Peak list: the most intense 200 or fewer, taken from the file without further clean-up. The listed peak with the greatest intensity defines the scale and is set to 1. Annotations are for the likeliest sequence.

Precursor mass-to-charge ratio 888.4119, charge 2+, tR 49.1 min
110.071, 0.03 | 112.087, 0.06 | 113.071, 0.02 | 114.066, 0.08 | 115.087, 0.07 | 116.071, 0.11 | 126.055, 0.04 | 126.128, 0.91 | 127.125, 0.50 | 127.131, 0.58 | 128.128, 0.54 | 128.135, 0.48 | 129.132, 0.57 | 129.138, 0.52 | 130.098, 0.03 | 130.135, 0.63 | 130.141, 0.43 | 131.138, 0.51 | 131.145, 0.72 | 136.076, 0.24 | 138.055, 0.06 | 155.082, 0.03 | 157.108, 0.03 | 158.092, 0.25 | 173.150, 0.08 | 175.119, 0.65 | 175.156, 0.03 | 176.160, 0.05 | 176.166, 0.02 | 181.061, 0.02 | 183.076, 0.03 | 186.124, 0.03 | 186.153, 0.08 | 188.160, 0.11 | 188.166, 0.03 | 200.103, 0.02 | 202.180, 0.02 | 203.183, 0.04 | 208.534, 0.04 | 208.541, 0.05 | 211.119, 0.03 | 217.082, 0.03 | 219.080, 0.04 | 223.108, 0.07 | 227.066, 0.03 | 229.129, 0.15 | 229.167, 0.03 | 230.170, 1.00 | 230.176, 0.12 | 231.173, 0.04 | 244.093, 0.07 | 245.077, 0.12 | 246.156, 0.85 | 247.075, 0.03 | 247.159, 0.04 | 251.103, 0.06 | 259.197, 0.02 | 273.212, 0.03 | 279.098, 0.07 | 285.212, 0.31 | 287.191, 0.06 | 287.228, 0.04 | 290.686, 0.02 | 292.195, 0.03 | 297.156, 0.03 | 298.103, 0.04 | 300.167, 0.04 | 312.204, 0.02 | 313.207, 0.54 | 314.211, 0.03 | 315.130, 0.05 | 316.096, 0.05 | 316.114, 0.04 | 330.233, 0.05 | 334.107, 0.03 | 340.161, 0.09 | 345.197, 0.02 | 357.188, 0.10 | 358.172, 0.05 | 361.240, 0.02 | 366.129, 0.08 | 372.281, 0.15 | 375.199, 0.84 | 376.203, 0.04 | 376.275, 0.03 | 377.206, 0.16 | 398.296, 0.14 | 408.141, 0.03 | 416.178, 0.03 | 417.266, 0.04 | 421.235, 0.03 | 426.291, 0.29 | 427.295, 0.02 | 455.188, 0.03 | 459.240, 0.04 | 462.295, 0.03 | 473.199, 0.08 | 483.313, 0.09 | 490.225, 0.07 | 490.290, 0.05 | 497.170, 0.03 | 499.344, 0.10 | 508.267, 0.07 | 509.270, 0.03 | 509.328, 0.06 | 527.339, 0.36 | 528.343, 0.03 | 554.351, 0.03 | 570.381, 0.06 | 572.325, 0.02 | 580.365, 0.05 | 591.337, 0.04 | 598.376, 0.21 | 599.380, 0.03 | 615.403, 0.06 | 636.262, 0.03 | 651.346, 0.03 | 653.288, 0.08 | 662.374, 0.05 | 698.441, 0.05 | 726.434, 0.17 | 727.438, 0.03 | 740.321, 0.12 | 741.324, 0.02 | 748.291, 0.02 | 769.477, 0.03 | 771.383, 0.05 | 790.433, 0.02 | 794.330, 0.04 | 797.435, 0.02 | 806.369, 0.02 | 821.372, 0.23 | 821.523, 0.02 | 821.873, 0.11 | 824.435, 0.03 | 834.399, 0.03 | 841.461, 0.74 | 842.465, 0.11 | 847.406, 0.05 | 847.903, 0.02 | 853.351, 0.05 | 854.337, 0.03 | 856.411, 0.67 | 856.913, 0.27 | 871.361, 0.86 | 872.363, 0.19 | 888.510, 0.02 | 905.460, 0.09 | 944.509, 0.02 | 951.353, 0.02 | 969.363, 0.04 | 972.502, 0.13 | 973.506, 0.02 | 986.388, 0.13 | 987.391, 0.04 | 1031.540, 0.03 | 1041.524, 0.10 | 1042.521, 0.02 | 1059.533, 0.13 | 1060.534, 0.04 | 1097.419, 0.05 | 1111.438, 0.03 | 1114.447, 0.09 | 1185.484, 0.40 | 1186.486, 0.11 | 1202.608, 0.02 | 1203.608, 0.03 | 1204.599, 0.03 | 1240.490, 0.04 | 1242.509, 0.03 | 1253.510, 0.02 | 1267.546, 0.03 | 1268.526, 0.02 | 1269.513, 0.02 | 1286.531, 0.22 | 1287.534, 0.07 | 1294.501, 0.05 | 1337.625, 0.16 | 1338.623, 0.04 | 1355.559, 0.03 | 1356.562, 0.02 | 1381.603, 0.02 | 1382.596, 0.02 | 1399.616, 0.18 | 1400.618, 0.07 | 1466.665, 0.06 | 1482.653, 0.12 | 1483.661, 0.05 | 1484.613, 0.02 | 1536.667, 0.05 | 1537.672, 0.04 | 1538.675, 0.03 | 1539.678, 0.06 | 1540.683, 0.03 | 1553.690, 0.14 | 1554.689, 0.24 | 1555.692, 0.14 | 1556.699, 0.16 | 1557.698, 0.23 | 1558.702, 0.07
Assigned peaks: 175.119 y1, 246.156 y2, 375.199 y3, 490.225 y4, 653.288 y5, 740.321 y6, 871.361 y7, 986.388 y8, 1114.447 y9, 1185.484 y10, 1286.531 y11, 1399.616 y12, 377.206 b1, 490.290 b2, 591.337 b3, 662.374 b4, 790.433 b5, 905.460 b6, 157.108 y1-H2O, 158.092 y1-NH3, 229.129 y2-NH3, 357.188 y3-H2O, 358.172 y3-NH3, 473.199 y4-NH3, 636.262 y5-NH3, 853.351 y7-H2O, 854.337 y7-NH3, 969.363 y8-NH3, 1097.419 y9-NH3, 1268.526 y11-H2O, 1269.513 y11-NH3, 1381.603 y12-H2O, 426.291 b2-CH4SO, 527.339 b3-CH4SO, 598.376 b4-CH4SO, 726.434 b5-CH4SO, 841.461 b6-CH4SO, 972.502 b7-CH4SO, 1059.533 b8-CH4SO, 1337.625 b10-CH4SO, 1466.665 b11-CH4SO, 462.295 a2, 856.411 precursor-CH4SO++, 298.103 internal DEA-H2O, 315.130 internal AQD, 316.096 internal DMS-H2O, 316.114 internal DEA, 334.107 internal DMS, 366.129 internal SYD, 408.141 internal YDE, 416.178 internal TAQD, 497.170 internal DMSY, 112.087 imm. R-NH3, 136.076 imm. Y, 230.170 cleaved tag, 126.128 reporter, 127.125 reporter, 127.131 reporter, 128.128 reporter, 128.135 reporter, 129.132 reporter, 129.138 reporter, 130.135 reporter, 130.141 reporter, 131.138 reporter, 131.145 reporter, 231.173 cleaved tag 13C, 247.159 y2 13C, 376.203 y3 13C, 427.295 b2-CH4SO 13C, 528.343 b3-CH4SO 13C, 599.380 b4-CH4SO 13C, 727.438 b5-CH4SO 13C, 741.324 y6 13C, 842.465 b6-CH4SO 13C, 856.913 precursor-CH4SO++ 13C, 872.363 y7 13C, 973.506 b7-CH4SO 13C, 987.391 y8 13C, 1060.534 b8-CH4SO 13C, 1186.486 y10 13C, 1287.534 y11 13C, 1338.623 b10-CH4SO 13C, 1382.596 y12-H2O 13C, 1400.618 y12 13C
Top candidate: [TMT6plex]-M[Oxidation]LTAQDMSYDEAR, firm
Modified residues: a TMT 6/10/11-plex tag on the N-terminus and oxidation on M1
Elemental formula: C70[13C]4H119N18[15N]O27S2
Monoisotopic mass: 1774.8069 Da
Precursor error: +1.3 ppm
Share of listed intensity explained: 72%
Bond coverage: 12 of 12
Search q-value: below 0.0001
Species: Homo sapiens
Neutral mass: 1774.809 Da

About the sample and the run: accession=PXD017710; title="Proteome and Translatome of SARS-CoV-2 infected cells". The sample was sourced from Homo sapiens. Sample conditions: run type: fraction series; material: cells; fraction: 2. The sample was digested using trypsin. Precursors were fragmented using HCD; instrument: Q Exactive HF.